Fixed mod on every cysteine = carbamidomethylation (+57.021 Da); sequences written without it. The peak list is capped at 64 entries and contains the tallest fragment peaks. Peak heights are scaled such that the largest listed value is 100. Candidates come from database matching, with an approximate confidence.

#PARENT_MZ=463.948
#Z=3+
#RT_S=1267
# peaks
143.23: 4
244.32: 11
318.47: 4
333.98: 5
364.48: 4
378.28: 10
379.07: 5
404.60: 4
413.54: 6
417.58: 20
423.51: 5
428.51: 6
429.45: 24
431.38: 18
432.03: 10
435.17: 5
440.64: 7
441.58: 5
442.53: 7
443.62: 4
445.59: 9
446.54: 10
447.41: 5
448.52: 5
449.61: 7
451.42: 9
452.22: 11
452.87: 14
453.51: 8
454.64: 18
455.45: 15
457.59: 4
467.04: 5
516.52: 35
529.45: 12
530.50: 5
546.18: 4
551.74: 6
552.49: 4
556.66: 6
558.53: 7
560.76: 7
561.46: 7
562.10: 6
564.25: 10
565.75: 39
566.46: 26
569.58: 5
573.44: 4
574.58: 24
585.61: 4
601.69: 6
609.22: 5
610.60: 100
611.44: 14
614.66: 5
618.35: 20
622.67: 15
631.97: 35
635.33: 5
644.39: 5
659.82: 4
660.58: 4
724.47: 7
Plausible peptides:
- AVVRPSGGHAVVLK, probability 0.99
Modified residues: none; Calculated monoisotopic mass: 1388.8252 Da; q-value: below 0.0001; Neutral mass: 1388.822 Da; Residues whose order the peaks leave open: A1-V2, V3-G8, A10-V11
Assignments: 431.38: b9^2+ | 516.52: b11^2+ | 529.45: y5 | 530.50: y5 M+1 | 565.75: b12^2+ | 610.60: y12^2+ | 622.67: b13^2+ | 724.47: b8

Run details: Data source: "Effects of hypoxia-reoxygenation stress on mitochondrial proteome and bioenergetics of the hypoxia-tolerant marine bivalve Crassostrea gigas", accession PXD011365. The sample under study is from Magallana gigas. Experimental condition: material: gill mitochondria; extract: phosphoprotein-enriched mitochondrial proteins. Enzyme used for proteolysis: trypsin. Peptide fragmentation: CID. Fragments were measured at unit resolution, so match them within 0.5 m/z.